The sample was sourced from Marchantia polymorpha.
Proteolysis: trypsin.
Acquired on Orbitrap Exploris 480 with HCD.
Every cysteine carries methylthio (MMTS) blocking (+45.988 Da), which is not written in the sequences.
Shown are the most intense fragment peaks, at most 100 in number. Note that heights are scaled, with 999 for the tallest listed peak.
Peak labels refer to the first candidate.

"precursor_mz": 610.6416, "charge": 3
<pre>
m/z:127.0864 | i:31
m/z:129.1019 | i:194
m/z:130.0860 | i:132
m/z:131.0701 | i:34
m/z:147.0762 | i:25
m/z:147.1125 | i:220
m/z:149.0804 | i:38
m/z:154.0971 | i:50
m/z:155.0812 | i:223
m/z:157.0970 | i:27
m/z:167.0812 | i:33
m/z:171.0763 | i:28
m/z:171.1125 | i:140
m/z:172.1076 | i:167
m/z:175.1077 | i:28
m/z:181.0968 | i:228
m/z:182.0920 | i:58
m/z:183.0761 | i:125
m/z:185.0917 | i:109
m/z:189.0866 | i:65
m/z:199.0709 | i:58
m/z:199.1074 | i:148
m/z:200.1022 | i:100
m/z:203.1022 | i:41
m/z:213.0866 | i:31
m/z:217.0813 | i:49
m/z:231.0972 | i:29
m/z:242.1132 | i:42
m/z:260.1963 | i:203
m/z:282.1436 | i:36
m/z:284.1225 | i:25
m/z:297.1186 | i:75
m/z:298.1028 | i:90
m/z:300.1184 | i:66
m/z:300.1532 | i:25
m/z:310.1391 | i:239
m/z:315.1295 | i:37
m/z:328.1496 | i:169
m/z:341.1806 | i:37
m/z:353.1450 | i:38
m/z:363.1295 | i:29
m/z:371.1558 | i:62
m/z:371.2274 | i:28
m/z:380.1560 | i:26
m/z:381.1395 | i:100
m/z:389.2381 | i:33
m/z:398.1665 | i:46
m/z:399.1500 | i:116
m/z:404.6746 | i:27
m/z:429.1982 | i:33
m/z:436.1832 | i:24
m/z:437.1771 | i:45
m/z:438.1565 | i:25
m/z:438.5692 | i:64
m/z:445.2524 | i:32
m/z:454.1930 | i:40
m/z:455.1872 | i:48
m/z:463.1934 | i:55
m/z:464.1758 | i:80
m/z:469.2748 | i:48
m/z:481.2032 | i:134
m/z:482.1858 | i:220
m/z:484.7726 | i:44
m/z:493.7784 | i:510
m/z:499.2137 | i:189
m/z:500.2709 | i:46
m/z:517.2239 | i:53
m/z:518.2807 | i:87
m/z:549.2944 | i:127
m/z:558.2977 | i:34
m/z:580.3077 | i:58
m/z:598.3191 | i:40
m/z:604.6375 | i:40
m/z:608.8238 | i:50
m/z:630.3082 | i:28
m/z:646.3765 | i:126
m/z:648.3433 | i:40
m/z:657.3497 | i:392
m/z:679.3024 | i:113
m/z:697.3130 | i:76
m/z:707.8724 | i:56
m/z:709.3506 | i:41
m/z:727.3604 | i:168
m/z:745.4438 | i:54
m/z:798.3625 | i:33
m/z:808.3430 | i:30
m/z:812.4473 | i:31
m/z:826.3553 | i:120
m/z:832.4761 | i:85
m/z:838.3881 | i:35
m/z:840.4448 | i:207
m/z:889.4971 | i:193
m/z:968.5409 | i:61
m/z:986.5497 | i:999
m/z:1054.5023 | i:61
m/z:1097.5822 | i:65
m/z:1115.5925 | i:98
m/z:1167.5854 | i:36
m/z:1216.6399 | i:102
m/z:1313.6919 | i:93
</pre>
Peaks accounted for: 147.1125 y1 +K | 260.1963 y2 +I | 389.2381 y3 +E | 518.2807 y4 +E | 646.3765 y5 +K | 745.4438 y6 +V | 832.4761 y7 +S | 889.4971 y8 +G | 445.2524 y8(2+) | 986.5497 y9 +P | 493.7784 y9(2+) | 1115.5925 y10 +E | 558.2977 y10(2+) | 1216.6399 y11 +T | 608.8238 y11(2+) | 1313.6919 y12 +P | 657.3497 y12(2+) | 707.8724 y13(2+) +T | 200.1022 b2 +QA | 315.1295 b3 +D | 517.2239 b5 +TT | 129.1019 y1-18 | 130.0860 y1-17 | 371.2274 y3-18 | 500.2709 y4-18 | 968.5409 y9-18 | 484.7726 y9-18(2+) | 1097.5822 y10-18 | 549.2944 y10-18(2+) | 648.3433 y12-18(2+) | 182.0920 b2-18 | 183.0761 b2-17 | 297.1186 b3-18 | 298.1028 b3-17 | 398.1665 b4-18 | 399.1500 b4-17 | 499.2137 b5-18 | 697.3130 b7-18 | 826.3553 b8-18 | 172.1076 a2 | 604.6375 parent-18(3+) | 127.0864 int(PG-28) | 155.0812 int(PG) | 171.1125 int(TP-28) | 175.1077 int(TT-28) | 181.0968 int(TP-18) | 185.0917 int(TT-18) | 189.0866 int(DT-28) | 199.0709 int(DT-18) | 199.1074 int(TP) | 203.1022 int(TT) | 213.0866 int(TE-18) | 217.0813 int(DT) | 231.0972 int(TE) | 242.1132 int(PGS) | 282.1436 int(TTP-18) | 284.1225 int(EPG) | 300.1532 int(TTP) | 310.1391 int(PTE-18) | 328.1496 int(PTE) | 341.1806 int(PGSV) | 371.1558 int(EPGS) | 429.1982 int(TPTE) | 469.2748 int(PGSVK) | 598.3191 int(PGSVKE)
Candidates:
1. QADTTPTEPGSVKEEIK (almost certain)
Modifications: none
Elemental formula: C77H128N20O31
Theoretical neutral mass: 1828.9054 Da
Precursor error: -1.3 ppm
Bonds covered: 15 of 16